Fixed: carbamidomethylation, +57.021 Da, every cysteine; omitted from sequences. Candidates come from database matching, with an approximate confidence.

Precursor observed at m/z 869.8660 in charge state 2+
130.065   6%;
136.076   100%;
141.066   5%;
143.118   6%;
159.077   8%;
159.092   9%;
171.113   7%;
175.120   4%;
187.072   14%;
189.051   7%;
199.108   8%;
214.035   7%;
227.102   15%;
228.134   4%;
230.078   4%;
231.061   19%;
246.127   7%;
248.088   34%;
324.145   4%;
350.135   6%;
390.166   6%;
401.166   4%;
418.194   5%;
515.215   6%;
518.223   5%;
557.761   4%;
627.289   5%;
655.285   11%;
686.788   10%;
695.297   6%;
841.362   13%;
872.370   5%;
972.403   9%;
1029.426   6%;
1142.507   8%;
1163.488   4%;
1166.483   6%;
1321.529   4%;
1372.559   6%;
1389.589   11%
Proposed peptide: GEYPEYQHWMGLND [near certain]
Elemental formula: C78H103N19O25S; Precursor error: +4.7 ppm; Intensity explained: 80%; Bonds covered: 6 of 13; Protein match: Gamma-crystallin S (CRYGS, P06504); Organism: Bos taurus; Peptide ends: one end was not made by the enzyme; Order not shown by the fragments: G1-E2, P4-E5, Y6-Q7, H8-M10, G11-L12, N13-D14
Annotation: y2+ = 248.088; y4+ = 418.194; y7+ = 872.370; y9+ = 1163.488; y11+ = 1389.589; y11++ = 695.297; b2+ = 187.072; b3+ = 350.135; b10+ = 1321.529; y2-H2O+ = 230.078; y2-NH3+ = 231.061; y4-NH3+ = 401.166; y11-NH3+ = 1372.559; y11-NH3++ = 686.788; a2+ = 159.077; int GL-CO = 143.118; int GL = 171.113; int PE-CO = 199.108; int PE = 227.102; int LN = 228.134; int HW = 324.145; int EYP = 390.166; int PEYQ = 518.223; int PEYQH = 655.285; int PEYQHW = 841.362; immonium Y = 136.076; immonium W = 159.092

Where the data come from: In terms of species, the sample is from Bos taurus. Conditions of this sample: material: lens cortex (laser capture microdissected). The digest was prepared with trypsin. Instrument: Q Exactive Plus (fragmentation by HCD).